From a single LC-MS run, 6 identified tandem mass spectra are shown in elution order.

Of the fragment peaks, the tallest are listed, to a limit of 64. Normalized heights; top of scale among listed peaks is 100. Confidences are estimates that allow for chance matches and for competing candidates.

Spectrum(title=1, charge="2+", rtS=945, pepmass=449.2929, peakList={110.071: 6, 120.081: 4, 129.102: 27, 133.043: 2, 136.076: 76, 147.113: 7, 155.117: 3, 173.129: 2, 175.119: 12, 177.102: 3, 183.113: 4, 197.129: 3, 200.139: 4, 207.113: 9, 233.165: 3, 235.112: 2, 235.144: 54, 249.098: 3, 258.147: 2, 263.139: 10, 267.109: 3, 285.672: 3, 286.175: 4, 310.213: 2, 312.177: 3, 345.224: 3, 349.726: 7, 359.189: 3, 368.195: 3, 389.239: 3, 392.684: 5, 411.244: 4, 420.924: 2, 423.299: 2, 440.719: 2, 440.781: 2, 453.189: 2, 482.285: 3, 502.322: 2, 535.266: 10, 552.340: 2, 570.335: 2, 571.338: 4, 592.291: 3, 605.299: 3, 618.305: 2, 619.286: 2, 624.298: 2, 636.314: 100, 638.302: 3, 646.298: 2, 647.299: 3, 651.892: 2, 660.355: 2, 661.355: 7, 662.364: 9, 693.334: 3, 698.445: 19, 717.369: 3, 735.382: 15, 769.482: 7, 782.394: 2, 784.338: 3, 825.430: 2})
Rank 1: KAPVILEK [0.90]
Residues the ladder does not order: P3-V4, L6-E7
Fragment assignments: 129.102 [y1-H2O] | 147.113 [y1] | 183.113 [b2-NH3] | 200.139 [b2] | 258.147 [y2-H2O] | 349.726 [y6++] | 389.239 [y3] | 440.781 [prec-NH3++] | 502.322 [y4] | 698.445 [y6] | 769.482 [y7]

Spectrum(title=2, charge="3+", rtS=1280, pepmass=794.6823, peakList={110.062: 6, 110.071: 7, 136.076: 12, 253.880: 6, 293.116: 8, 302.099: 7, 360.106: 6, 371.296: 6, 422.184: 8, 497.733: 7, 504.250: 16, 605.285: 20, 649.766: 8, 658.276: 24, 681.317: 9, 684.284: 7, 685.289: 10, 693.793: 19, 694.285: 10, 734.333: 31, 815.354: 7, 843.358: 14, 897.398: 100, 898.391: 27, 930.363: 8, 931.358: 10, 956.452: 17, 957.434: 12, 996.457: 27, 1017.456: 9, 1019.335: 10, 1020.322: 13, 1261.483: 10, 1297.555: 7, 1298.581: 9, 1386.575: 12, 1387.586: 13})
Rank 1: AGEEDRGQLEDDAVYEDQSQK [0.90]
Residues the ladder does not order: A1-R6, G7-Q8, D11-A13, D17-K21
Fragment assignments: 136.076 [Y immonium] | 302.099 [int. DDA] | 360.106 [int. EDD] | 422.184 [b8++] | 605.285 [y5] | 649.766 [b12-NH3++] | 658.276 [b6] | 693.793 [b13++] | 734.333 [y6] | 843.358 [b8] | 897.398 [y7] | 956.452 [b9] | 996.457 [y8] | 1297.555 [y11] | 1386.575 [b13] | 1387.586 [b13 M+1]

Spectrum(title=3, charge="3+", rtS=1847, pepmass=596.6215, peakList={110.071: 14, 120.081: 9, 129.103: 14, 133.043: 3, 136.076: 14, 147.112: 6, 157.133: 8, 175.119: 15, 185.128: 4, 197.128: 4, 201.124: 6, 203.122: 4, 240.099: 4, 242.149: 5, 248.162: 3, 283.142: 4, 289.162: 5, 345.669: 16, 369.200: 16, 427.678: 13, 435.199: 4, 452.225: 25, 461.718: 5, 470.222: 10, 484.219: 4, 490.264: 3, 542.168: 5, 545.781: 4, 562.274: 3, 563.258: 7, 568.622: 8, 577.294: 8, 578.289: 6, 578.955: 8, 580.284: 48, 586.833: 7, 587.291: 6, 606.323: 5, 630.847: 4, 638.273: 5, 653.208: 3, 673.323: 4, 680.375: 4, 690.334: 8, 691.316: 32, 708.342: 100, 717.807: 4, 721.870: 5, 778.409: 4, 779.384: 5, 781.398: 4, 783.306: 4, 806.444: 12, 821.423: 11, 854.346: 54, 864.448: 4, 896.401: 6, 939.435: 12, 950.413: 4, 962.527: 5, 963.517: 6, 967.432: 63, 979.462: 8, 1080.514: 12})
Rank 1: ALQHC(cam)EDLIQQYNR [0.99]
Residues the ladder does not order: A1-L2, Q3-D7
Fragment assignments: 110.071 [H immonium] | 133.043 [C(cam) immonium] | 136.076 [Y immonium] | 157.133 [a2] | 175.119 [y1] | 185.128 [b2] | 242.149 [int. LQ] | 289.162 [y2] | 427.678 [b7++] | 435.199 [y3-NH3] | 452.225 [y3] | 484.219 [b8++] | 542.168 [int. HC(cam)ED] | 562.274 [y4-H2O] | 563.258 [y4-NH3] | 580.284 [y4] | 691.316 [y5-NH3] | 708.342 [y5] | 821.423 [y6] | 854.346 [b7] | 939.435 [a8] | 967.432 [b8] | 1080.514 [b9]

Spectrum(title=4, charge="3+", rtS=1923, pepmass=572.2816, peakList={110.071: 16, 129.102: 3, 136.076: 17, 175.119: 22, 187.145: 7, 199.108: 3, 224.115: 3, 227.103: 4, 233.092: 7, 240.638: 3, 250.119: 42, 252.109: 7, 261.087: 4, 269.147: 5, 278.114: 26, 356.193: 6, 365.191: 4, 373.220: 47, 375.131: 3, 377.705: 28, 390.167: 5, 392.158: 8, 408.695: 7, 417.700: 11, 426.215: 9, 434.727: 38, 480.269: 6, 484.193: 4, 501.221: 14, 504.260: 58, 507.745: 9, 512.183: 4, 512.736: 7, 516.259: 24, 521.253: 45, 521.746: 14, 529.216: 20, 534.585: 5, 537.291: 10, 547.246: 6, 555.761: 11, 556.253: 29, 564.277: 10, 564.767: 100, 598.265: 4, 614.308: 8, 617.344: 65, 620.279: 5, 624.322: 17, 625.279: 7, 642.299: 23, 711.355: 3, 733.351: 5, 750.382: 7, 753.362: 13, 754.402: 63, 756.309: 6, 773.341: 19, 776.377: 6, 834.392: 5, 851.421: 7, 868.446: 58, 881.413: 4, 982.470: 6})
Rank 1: LPEYMVTQESGPAHR [0.90]
Residues the ladder does not order: P2-V6, P12-H14
Fragment assignments: 110.071 [H immonium] | 136.076 [Y immonium] | 175.119 [y1] | 240.638 [y4++] | 269.147 [y5++] | 480.269 [y4] | 534.585 [y14+++] | 537.291 [y5] | 624.322 [y6] | 733.351 [b6] | 753.362 [y7] | 834.392 [b7] | 881.413 [y8] | 982.470 [y9]

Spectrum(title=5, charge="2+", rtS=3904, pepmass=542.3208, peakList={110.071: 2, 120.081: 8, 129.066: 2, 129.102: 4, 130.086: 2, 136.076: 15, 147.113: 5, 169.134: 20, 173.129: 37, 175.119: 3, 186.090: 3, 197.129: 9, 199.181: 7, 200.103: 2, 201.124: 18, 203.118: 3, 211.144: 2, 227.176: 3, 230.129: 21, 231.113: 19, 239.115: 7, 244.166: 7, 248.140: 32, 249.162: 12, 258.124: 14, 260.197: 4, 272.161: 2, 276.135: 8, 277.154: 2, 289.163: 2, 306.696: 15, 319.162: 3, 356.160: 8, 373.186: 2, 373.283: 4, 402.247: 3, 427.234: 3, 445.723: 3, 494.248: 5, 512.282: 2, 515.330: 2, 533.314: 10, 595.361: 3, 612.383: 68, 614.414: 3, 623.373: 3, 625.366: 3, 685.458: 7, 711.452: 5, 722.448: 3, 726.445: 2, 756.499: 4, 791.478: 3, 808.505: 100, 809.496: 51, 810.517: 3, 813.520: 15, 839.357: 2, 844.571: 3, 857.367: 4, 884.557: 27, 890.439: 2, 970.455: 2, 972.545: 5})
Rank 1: QFPVPLINR [0.99]
Residues the ladder does not order: Q1-F2
Fragment assignments: 120.081 [F immonium] | 169.134 [int. PV-CO] | 175.119 [y1] | 197.129 [int. PV] | 199.181 [int. LI-CO] | 211.144 [int. PL] | 227.176 [int. LI] | 248.140 [a2] | 258.124 [b2-H2O] | 276.135 [b2] | 289.163 [y2] | 306.696 [y5++] | 356.160 [b3-NH3] | 373.186 [b3] | 402.247 [y3] | 515.330 [y4] | 533.314 [prec-H2O++] | 595.361 [y5-NH3] | 612.383 [y5] | 711.452 [y6] | 791.478 [y7-NH3] | 808.505 [y7]
Further peaks fit a co-eluting peptide: LYSVSYLLK, charge 2, m/z 543.31; its peaks: 147.113 [y1] | 260.197 [y2] | 277.154 [b2] | 373.283 [y3] | 623.373 [y5] | 722.448 [y6] | 972.545 [y8]

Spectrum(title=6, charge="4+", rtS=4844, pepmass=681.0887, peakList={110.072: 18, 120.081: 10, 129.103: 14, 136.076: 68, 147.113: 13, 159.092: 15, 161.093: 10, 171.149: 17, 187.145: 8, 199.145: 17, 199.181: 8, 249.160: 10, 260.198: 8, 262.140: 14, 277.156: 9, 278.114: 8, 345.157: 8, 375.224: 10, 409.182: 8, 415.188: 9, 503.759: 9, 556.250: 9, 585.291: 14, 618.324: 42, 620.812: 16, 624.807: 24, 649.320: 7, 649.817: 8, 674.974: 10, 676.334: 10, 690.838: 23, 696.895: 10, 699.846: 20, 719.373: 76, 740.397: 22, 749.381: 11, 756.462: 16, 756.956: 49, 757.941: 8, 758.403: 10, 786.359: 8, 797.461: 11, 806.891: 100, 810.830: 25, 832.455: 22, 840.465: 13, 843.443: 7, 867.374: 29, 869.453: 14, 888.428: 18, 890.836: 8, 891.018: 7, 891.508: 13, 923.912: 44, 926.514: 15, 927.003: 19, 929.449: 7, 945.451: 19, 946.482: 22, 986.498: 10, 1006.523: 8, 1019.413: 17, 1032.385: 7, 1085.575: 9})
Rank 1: AEAHFSLIHYAGTVDYNITGWLDK [0.99]
Residues the ladder does not order: A1-H4, S6-I8, G20-W21
Fragment assignments: 110.072 [H immonium] | 120.081 [F immonium] | 129.103 [y1-H2O] | 136.076 [Y immonium] | 147.113 [y1] | 159.092 [W immonium] | 262.140 [y2] | 278.114 [int. YN] | 345.157 [int. TGW] | 375.224 [y3] | 409.182 [b4] | 503.759 [b9++] | 556.250 [b5] | 585.291 [b10++] | 618.324 [y5] | 620.812 [b11++] | 649.320 [b12++] | 649.817 [b12++ M+1] | 690.838 [b13-H2O++] | 699.846 [b13++] | 719.373 [y6] | 749.381 [b14++] | 806.891 [b15++] | 832.455 [y7] | 869.453 [b8] | 888.428 [b16++] | 945.451 [b17++] | 1006.523 [b9]

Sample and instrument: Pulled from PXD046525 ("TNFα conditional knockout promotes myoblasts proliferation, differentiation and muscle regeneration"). The origin of the sample is Mus musculus. The study asks how loss of TNFα in muscle affects myoblast differentiation and which proteins in the TNFα pathway change. Primary myoblasts from floxed control and TNFα conditional knockout mice were differentiated for 2 days, and their nuclear and cytoplasmic proteins were profiled separately. Sample conditions: material: primary myoblasts; genotype: floxed control (Tnf flox); time: 2 days differentiation; extract: nuclear protein fraction. Peptides were generated by digestion with trypsin. For these measurements the instrument was Orbitrap Exploris 480 and fragmentation was done by HCD.